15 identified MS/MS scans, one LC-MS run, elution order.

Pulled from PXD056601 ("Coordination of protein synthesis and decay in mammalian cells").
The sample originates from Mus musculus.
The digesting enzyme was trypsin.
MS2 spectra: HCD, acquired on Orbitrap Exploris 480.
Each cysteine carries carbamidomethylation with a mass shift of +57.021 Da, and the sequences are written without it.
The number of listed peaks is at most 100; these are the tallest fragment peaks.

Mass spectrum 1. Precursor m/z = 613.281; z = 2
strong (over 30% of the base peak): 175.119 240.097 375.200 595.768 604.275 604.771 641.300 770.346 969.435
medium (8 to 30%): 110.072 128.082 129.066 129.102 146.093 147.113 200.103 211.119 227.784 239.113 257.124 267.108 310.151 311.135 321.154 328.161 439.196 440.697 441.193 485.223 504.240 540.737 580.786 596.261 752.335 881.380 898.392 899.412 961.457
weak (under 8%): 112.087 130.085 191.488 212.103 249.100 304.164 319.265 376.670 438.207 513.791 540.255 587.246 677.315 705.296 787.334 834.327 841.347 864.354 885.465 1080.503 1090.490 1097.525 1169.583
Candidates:
1. QQAQEHEAER | near certain, 99%
Chemical formula: C48H76N18O20
Monoisotopic mass: 1224.5483 Da
Observed mass: 1224.547 Da
Peak identities: 175.119 = y1+, 304.164 = y2+, 375.200 = y3+, 504.240 = y4+, 641.300 = y5+, 321.154 = y5++, 770.346 = y6+, 898.392 = y7+, 969.435 = y8+, 485.223 = y8++, 257.124 = b2+, 328.161 = b3+, 752.335 = y6-H2O+, 376.670 = y6-H2O++, 881.380 = y7-NH3+, 440.697 = y7-H2O++, 441.193 = y7-NH3++, 540.255 = y9-H2O++, 540.737 = y9-NH3++, 239.113 = b2-H2O+, 240.097 = b2-NH3+, 310.151 = b3-H2O+, 311.135 = b3-NH3+, 438.207 = b4-H2O+, 439.196 = b4-NH3+, 705.296 = b6-NH3+, 834.327 = b7-NH3+, 604.275 = prec-H2O++, 604.771 = prec-NH3++, 200.103 = internal QA, 249.100 = internal EH-H2O, 267.108 = internal EH, 110.072 = immonium H, 112.087 = immonium R-NH3

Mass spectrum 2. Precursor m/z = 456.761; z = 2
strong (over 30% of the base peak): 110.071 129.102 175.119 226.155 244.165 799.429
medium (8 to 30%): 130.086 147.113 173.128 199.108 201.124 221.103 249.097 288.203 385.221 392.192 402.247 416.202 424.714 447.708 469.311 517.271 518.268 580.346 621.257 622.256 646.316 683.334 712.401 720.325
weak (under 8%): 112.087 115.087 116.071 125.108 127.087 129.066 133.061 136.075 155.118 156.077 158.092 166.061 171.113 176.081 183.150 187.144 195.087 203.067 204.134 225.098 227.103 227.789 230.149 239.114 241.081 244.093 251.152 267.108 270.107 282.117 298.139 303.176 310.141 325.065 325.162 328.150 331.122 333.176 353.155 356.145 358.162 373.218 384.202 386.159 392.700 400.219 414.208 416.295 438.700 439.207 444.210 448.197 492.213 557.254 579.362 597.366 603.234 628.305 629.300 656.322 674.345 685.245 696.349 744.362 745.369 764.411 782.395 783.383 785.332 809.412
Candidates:
1. LSDQPKPK | near certain, 99%
Chemical formula: C40H69N11O13
Monoisotopic mass: 911.5076 Da
Observed mass: 911.507 Da
Peak identities: 147.113 = y1+, 244.165 = y2+, 469.311 = y4+, 597.366 = y5+, 712.401 = y6+, 799.429 = y7+, 400.219 = y7++, 201.124 = b2+, 444.210 = b4+, 129.102 = y1-H2O+, 130.086 = y1-NH3+, 226.155 = y2-H2O+, 580.346 = y5-NH3+, 782.395 = y7-NH3+, 298.139 = b3-H2O+, 173.128 = a2+, 331.122 = internal SDQ
Likely also present: ASGHPGDPESQQR/3 at m/z 455.88, with 175.119 = y1+, 303.176 = y2+, 353.155 = b4+, 518.268 = y4+, 622.256 = b7+, 744.362 = y6+

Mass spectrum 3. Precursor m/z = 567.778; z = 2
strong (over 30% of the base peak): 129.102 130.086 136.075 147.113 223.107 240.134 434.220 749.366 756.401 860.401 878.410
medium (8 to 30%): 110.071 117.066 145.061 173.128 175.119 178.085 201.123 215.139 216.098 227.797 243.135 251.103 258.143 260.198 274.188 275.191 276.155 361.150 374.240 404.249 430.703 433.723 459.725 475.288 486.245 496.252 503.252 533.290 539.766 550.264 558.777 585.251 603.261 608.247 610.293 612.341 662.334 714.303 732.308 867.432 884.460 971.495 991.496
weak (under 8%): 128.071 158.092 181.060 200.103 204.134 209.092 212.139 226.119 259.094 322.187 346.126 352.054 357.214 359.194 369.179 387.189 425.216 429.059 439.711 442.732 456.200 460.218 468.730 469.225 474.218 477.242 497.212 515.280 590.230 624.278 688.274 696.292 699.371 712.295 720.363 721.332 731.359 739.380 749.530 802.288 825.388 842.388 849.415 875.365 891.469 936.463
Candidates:
1. YSQGSHTNIK | near certain, 99%
Chemical formula: C48H75N15O17
Monoisotopic mass: 1133.5465 Da
Observed mass: 1133.541 Da
Peak identities: 147.113 = y1+, 260.198 = y2+, 374.240 = y3+, 475.288 = y4+, 612.341 = y5+, 699.371 = y6+, 756.401 = y7+, 884.460 = y8+, 442.732 = y8++, 971.495 = y9+, 486.245 = y9++, 251.103 = b2+, 875.365 = b8+, 129.102 = y1-H2O+, 130.086 = y1-NH3+, 357.214 = y3-NH3+, 739.380 = y7-NH3+, 867.432 = y8-NH3+, 433.723 = y8-H2O++, 434.220 = y8-NH3++, 477.242 = y9-H2O++, 361.150 = b3-H2O+, 223.107 = a2+, 558.777 = prec-H2O++, 110.071 = immonium H, 136.075 = immonium Y

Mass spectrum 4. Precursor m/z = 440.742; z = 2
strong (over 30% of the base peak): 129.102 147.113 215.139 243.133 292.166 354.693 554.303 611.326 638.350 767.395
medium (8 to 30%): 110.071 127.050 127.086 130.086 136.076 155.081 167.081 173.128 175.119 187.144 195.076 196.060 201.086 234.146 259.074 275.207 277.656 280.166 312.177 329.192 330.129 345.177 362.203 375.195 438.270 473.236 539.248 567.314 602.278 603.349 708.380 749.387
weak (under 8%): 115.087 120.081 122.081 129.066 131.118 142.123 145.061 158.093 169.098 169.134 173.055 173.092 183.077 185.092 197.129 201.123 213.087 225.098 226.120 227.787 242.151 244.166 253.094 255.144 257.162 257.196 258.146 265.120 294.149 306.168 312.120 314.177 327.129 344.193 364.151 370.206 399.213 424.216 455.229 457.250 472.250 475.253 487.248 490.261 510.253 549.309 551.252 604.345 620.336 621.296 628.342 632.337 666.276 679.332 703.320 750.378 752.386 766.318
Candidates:
1. LEAEYKK | near certain, 99%
Chemical formula: C40H65N9O13
Monoisotopic mass: 879.4702 Da
Observed mass: 879.469 Da
Peak identities: 147.113 = y1+, 275.207 = y2+, 438.270 = y3+, 567.314 = y4+, 638.350 = y5+, 767.395 = y6+, 243.133 = b2+, 129.102 = y1-H2O+, 130.086 = y1-NH3+, 257.196 = y2-H2O+, 620.336 = y5-H2O+, 749.387 = y6-H2O+, 375.195 = y6-H2O++, 215.139 = a2+, 312.120 = internal EAE-H2O, 330.129 = internal EAE, 364.151 = internal AEY, 136.076 = immonium Y

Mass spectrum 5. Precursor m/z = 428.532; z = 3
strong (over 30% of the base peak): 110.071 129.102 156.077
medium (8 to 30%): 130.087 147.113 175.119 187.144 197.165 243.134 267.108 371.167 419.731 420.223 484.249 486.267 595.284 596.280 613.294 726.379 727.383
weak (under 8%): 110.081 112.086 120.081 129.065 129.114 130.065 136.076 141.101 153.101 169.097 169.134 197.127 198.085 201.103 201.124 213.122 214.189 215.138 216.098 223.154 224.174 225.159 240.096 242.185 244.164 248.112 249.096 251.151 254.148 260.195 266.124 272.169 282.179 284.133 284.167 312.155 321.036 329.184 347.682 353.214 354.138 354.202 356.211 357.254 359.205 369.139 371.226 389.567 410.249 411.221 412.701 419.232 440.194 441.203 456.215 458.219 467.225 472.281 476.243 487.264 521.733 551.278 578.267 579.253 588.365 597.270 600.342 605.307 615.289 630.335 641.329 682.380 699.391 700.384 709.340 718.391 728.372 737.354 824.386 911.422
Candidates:
1. GSPMSSGGHPVDR | very likely, 90%
Chemical formula: C51H82N18O19S
Monoisotopic mass: 1282.5724 Da
Observed mass: 1282.574 Da
Peak identities: 175.119 = y1+, 486.267 = y4+, 737.354 = y7+, 824.386 = y8+, 412.701 = y8++, 911.422 = y9+, 456.215 = y9++, 521.733 = y10++, 605.307 = y5-H2O+, 110.071 = immonium H, 112.086 = immonium R-NH3, 129.114 = immonium R

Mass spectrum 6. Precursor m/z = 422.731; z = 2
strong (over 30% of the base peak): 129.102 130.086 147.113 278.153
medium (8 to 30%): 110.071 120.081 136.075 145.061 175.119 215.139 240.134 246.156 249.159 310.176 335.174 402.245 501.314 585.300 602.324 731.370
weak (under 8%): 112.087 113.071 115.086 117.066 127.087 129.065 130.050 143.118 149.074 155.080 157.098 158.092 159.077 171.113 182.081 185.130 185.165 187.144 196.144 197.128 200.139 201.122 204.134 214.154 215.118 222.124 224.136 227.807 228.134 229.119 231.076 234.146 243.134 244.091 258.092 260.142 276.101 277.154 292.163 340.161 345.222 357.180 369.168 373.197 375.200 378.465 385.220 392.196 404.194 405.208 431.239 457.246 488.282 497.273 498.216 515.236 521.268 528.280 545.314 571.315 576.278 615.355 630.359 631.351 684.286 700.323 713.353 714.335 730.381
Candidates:
1. LENLEAR | near certain, 99%
Chemical formula: C35H61N11O13
Monoisotopic mass: 843.4450 Da
Observed mass: 843.447 Da
Peak identities: 175.119 = y1+, 246.156 = y2+, 375.200 = y3+, 488.282 = y4+, 602.324 = y5+, 731.370 = y6+, 243.134 = b2+, 357.180 = b3+, 158.092 = y1-NH3+, 585.300 = y5-NH3+, 713.353 = y6-H2O+, 714.335 = y6-NH3+, 215.139 = a2+, 112.087 = immonium R-NH3
Likely also present: EKPSTEEEKEVGGLR/4 at m/z 422.72, with 345.222 = y3+, 402.245 = y4+, 501.314 = y5+, 630.359 = y6+

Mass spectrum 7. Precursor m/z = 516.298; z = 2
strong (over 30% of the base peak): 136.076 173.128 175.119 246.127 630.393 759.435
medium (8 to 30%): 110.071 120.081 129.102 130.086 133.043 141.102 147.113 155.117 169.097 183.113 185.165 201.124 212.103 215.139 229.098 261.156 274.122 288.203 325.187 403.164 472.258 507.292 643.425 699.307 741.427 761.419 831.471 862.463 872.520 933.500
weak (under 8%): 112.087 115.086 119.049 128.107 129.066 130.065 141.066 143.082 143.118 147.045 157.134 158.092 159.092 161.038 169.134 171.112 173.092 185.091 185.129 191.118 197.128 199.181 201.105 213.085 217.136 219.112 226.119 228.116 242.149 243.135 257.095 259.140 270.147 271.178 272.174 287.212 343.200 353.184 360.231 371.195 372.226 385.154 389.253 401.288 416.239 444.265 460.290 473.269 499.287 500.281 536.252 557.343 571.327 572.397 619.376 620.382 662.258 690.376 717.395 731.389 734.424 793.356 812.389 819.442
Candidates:
1. TVPNIFVNK | near certain, 99%
Chemical formula: C48H78N12O13
Monoisotopic mass: 1030.5811 Da
Observed mass: 1030.581 Da
Peak identities: 147.113 = y1+, 261.156 = y2+, 360.231 = y3+, 507.292 = y4+, 620.382 = y5+, 734.424 = y6+, 831.471 = y7+, 416.239 = y7++, 201.124 = b2+, 129.102 = y1-H2O+, 130.086 = y1-NH3+, 343.200 = y3-NH3+, 717.395 = y6-NH3+, 183.113 = b2-H2O+, 173.128 = a2+, 120.081 = immonium F

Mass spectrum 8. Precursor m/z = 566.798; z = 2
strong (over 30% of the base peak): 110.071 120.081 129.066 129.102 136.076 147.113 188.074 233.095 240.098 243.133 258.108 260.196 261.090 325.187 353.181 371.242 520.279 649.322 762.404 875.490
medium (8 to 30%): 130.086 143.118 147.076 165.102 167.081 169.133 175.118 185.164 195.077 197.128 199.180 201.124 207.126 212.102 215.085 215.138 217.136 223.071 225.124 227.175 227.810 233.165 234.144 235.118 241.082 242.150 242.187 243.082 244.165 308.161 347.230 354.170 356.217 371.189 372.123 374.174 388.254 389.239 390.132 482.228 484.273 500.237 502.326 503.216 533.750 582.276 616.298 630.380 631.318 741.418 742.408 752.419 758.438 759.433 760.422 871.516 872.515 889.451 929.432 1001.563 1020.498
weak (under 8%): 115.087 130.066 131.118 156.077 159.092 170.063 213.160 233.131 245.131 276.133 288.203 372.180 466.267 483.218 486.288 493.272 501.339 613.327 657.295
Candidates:
1. EQIIEMELK | near certain, 99%
Chemical formula: C49H85N11O17S
Monoisotopic mass: 1131.5846 Da
Observed mass: 1131.581 Da
Peak identities: 147.113 = y1+, 260.196 = y2+, 389.239 = y3+, 520.279 = y4+, 649.322 = y5+, 762.404 = y6+, 875.490 = y7+, 258.108 = b2+, 371.189 = b3+, 484.273 = b4+, 129.102 = y1-H2O+, 130.086 = y1-NH3+, 242.187 = y2-H2O+, 631.318 = y5-H2O+, 493.272 = y8-H2O++, 240.098 = b2-H2O+, 241.082 = b2-NH3+, 353.181 = b3-H2O+, 466.267 = b4-H2O+, 356.217 = internal IIE, 372.123 = internal EME-H2O, 390.132 = internal EME, 503.216 = internal IEME
Likely also present: MELQEIQLK/2 at m/z 566.31, with 261.090 = b2+, 374.174 = b3+, 388.254 = y3+, 501.339 = y4+, 630.380 = y5+, 758.438 = y6+

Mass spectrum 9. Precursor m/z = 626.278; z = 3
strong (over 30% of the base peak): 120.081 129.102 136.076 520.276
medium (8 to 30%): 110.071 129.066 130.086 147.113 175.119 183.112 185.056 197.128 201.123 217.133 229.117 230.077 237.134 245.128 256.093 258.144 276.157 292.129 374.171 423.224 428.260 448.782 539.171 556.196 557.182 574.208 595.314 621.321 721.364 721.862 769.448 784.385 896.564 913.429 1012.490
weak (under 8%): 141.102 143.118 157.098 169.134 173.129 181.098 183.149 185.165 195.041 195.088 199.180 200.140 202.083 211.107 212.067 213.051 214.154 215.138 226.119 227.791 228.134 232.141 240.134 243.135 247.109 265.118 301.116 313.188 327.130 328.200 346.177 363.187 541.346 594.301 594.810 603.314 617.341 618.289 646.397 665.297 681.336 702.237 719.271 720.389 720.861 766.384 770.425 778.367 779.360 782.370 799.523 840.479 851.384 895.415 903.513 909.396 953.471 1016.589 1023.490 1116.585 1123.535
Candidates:
1. DNADGTYQVEYTPFEK | near certain, 99%
Chemical formula: C83H117N19O31
Monoisotopic mass: 1875.8163 Da
Observed mass: 1875.812 Da
Peak identities: 147.113 = y1+, 276.157 = y2+, 423.224 = y3+, 520.276 = y4+, 621.321 = y5+, 784.385 = y6+, 913.429 = y7+, 1012.490 = y8+, 230.077 = b2+, 301.116 = b3+, 574.208 = b6+, 129.102 = y1-H2O+, 130.086 = y1-NH3+, 258.144 = y2-H2O+, 603.314 = y5-H2O+, 766.384 = y6-H2O+, 895.415 = y7-H2O+, 1123.535 = y9-NH3+, 212.067 = b2-H2O+, 213.051 = b2-NH3+, 556.196 = b6-H2O+, 557.182 = b6-NH3+, 719.271 = b7-H2O+, 202.083 = a2+, 200.140 = internal QV-CO, 201.123 = internal VE-CO, 211.107 = internal VE-H2O, 217.133 = internal PF-CO, 228.134 = internal QV, 229.117 = internal VE, 245.128 = internal PF, 247.109 = internal TY-H2O, 265.118 = internal TY, 292.129 = internal YQ, 346.177 = internal TPF, 374.171 = internal PFE, 120.081 = immonium F, 136.076 = immonium Y

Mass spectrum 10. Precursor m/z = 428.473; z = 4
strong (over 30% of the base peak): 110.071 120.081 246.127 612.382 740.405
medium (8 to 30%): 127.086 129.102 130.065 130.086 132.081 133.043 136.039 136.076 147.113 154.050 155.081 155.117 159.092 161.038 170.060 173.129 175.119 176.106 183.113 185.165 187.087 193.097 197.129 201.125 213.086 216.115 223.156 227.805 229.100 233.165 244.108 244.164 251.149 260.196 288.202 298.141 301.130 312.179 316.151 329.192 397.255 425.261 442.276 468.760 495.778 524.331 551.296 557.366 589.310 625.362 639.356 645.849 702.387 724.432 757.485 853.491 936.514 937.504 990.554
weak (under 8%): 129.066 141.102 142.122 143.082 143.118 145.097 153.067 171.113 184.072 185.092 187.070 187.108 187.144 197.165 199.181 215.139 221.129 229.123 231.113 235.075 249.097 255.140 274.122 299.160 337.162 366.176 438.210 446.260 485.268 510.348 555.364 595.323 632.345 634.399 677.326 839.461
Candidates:
1. CLFTAQHITDVLHR | near certain, 99%
Chemical formula: C75H119N23O21S
Monoisotopic mass: 1709.8672 Da
Observed mass: 1709.863 Da
Peak identities: 175.119 = y1+, 312.179 = y2+, 425.261 = y3+, 524.331 = y4+, 639.356 = y5+, 740.405 = y6+, 853.491 = y7+, 990.554 = y8+, 495.778 = y8++, 595.323 = y10++, 645.849 = y11++, 274.122 = b2+, 551.296 = y9-NH3++, 133.043 = a1+, 246.127 = a2+, 298.141 = internal TDV-H2O, 316.151 = internal TDV, 337.162 = internal AQH, 438.210 = internal TAQH, 110.071 = immonium H, 120.081 = immonium F
Likely also present: ISM(+15.99)PDVDLHIK/3 at m/z 428.56, with 147.113 = y1+, 201.125 = b2+, 260.196 = y2+, 397.255 = y3+, 724.432 = y6+, 839.461 = y7+, 936.514 = y8+

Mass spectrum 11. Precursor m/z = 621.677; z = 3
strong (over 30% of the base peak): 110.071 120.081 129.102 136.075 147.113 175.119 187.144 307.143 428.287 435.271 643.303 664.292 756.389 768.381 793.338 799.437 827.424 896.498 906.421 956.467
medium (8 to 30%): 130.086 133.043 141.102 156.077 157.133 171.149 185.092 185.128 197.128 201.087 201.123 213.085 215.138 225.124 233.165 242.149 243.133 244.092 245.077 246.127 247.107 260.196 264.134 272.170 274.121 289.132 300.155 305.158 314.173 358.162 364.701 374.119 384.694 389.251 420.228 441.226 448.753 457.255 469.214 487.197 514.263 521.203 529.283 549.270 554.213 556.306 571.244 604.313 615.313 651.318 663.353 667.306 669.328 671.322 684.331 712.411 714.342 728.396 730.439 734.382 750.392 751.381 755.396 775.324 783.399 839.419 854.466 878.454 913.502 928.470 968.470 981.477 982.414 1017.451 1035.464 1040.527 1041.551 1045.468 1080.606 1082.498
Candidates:
1. NPSSNALVALPSFHPALK | near certain, 99%
Chemical formula: C85H135N23O24
Monoisotopic mass: 1862.0050 Da
Observed mass: 1862.009 Da
Peak identities: 147.113 = y1+, 260.196 = y2+, 428.287 = y4+, 712.411 = y6+, 799.437 = y7+, 896.498 = y8+, 448.753 = y8++, 1080.606 = y10+, 571.244 = b6+, 684.331 = b7+, 783.399 = b8+, 129.102 = y1-H2O+, 130.086 = y1-NH3+, 554.213 = b6-NH3+, 667.306 = b7-NH3+, 110.071 = immonium H, 120.081 = immonium F

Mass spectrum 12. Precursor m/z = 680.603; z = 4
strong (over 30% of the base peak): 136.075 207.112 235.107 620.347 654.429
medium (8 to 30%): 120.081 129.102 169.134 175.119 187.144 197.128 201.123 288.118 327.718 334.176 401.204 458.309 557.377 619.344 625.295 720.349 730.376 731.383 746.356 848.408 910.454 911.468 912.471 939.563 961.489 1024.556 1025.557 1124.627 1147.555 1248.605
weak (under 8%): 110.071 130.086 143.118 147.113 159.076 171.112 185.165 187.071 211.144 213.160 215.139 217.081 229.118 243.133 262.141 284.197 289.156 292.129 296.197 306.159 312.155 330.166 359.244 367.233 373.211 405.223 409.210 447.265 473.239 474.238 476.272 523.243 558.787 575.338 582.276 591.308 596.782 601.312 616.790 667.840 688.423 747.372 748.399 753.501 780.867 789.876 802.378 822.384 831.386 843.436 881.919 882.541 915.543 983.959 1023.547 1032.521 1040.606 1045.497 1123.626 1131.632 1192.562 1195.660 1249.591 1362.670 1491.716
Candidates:
1. KTFSHELSDFGLESTTGEVPVVAIR | near certain, 99%
Chemical formula: C121H191N31O40
Monoisotopic mass: 2718.3865 Da
Observed mass: 2718.383 Da
Peak identities: 175.119 = y1+, 359.244 = y3+, 458.309 = y4+, 557.377 = y5+, 654.429 = y6+, 327.718 = y6++, 753.501 = y7+, 882.541 = y8+, 939.563 = y9+, 1040.606 = y10+, 601.312 = b5+, 843.436 = b7+, 1045.497 = b9+, 1192.562 = b10+, 596.782 = b10++, 1249.591 = b11+, 625.295 = b11++, 1362.670 = b12+, 1491.716 = b13+, 746.356 = b13++, 789.876 = b14++, 983.959 = b18++, 1124.627 = y11-NH3+, 912.471 = b8-H2O+, 616.790 = b11-NH3++, 780.867 = b14-H2O++, 831.386 = b15-H2O++, 881.919 = b16-H2O++, 284.197 = internal VAI, 288.118 = internal TGE, 296.197 = internal VPV, 312.155 = internal ELS-H2O, 330.166 = internal ELS, 367.233 = internal PVVA, 110.071 = immonium H, 120.081 = immonium F

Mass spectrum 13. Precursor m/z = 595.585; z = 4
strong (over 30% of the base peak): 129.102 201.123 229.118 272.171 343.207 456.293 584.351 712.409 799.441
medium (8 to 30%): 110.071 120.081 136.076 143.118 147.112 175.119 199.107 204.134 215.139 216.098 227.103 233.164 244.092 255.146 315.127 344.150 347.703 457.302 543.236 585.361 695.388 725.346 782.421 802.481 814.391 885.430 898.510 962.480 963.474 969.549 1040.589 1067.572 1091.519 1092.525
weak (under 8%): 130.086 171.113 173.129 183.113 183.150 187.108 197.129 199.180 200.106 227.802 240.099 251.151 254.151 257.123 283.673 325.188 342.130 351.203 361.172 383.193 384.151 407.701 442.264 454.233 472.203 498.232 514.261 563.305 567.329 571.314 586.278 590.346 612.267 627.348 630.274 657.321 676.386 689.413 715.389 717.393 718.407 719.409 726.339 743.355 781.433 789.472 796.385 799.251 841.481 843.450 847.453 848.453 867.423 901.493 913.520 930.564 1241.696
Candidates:
1. VELHVHLDGAIKPETILYFGK | near certain, 99%
Chemical formula: C112H175N27O30
Monoisotopic mass: 2378.2998 Da
Observed mass: 2378.311 Da
Peak identities: 147.112 = y1+, 204.134 = y2+, 351.203 = y3+, 514.261 = y4+, 627.348 = y5+, 841.481 = y7+, 1067.572 = y9+, 901.493 = y16++, 229.118 = b2+, 715.389 = b6+, 129.102 = y1-H2O+, 130.086 = y1-NH3+, 187.108 = y2-NH3+, 201.123 = a2+, 244.092 = internal DGA, 110.071 = immonium H, 120.081 = immonium F, 136.076 = immonium Y
Likely also present: DLDQASLAAVSQQLAPR/3 at m/z 594.98, with 175.119 = y1+, 272.171 = y2+, 343.207 = y3+, 456.293 = y4+, 472.203 = b4+, 543.236 = b5+, 584.351 = y5+, 630.274 = b6+, 712.409 = y6+, 743.355 = b7+, 799.441 = y7+, 814.391 = b8+, 885.430 = b9+, 898.510 = y8+, 969.549 = y9+

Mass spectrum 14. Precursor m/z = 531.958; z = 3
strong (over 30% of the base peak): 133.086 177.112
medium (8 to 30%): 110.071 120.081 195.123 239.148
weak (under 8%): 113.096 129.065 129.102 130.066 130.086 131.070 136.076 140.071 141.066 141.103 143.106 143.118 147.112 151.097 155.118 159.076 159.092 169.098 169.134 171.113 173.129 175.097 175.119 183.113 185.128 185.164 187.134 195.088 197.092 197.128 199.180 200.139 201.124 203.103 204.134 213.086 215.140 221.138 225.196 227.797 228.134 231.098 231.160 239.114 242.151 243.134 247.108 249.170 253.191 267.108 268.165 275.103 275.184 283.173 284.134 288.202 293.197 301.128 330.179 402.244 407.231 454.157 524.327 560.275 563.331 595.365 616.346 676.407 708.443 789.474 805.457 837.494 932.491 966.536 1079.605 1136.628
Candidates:
1. TENLGLEELAHVLR | very likely, 90%
Chemical formula: C69H116N20O23
Monoisotopic mass: 1592.8522 Da
Observed mass: 1592.852 Da
Peak identities: 175.119 = y1+, 288.202 = y2+, 524.327 = y4+, 595.365 = y5+, 708.443 = y6+, 837.494 = y7+, 966.536 = y8+, 1079.605 = y9+, 1136.628 = y10+, 231.098 = b2+, 213.086 = b2-H2O+, 203.103 = a2+, 110.071 = immonium H

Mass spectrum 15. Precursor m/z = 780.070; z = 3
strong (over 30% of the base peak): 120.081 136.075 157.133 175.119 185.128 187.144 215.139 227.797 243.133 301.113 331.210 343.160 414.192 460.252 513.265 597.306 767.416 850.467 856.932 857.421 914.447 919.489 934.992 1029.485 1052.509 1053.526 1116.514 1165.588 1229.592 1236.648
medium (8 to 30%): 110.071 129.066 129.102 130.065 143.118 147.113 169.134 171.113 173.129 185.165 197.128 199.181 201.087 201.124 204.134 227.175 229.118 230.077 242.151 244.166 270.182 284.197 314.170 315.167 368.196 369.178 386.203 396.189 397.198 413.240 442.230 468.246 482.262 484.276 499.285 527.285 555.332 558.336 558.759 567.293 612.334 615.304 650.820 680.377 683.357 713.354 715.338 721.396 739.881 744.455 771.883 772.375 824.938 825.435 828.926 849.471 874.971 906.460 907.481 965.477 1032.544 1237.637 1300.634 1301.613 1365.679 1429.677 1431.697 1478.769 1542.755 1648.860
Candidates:
1. LAGGDLVGLLEALSDM(+15.99)GLHEGVR | near certain, 99%
Chemical formula: C100H168N28O34S
Monoisotopic mass: 2337.1998 Da
Observed mass: 2337.188 Da
Peak identities: 175.119 = y1+, 331.210 = y3+, 460.252 = y4+, 597.306 = y5+, 767.416 = y7+, 914.447 = y8+, 1029.485 = y9+, 1116.514 = y10+, 558.759 = y10++, 1229.592 = y11+, 615.304 = y11++, 1300.634 = y12+, 650.820 = y12++, 1429.677 = y13+, 715.338 = y13++, 1542.755 = y14+, 771.883 = y14++, 856.932 = y16++, 906.460 = y17++, 185.128 = b2+, 242.151 = b3+, 414.192 = b5+, 527.285 = b6+, 965.477 = y9-CH4SO+, 1052.509 = y10-CH4SO+, 1365.679 = y13-CH4SO+, 1478.769 = y14-CH4SO+, 739.881 = y14-CH4SO++, 1648.860 = y16-CH4SO+, 824.938 = y16-CH4SO++, 396.189 = b5-H2O+, 157.133 = a2+, 386.203 = a5+, 499.285 = a6+, 230.077 = internal GGD, 270.182 = internal LVG, 284.197 = internal GLL, 301.113 = internal AGGD, 314.170 = internal LEA, 343.160 = internal GGDL, 413.240 = internal GLLE, 110.071 = immonium H, 825.435 = y16-CH4SO++ isotope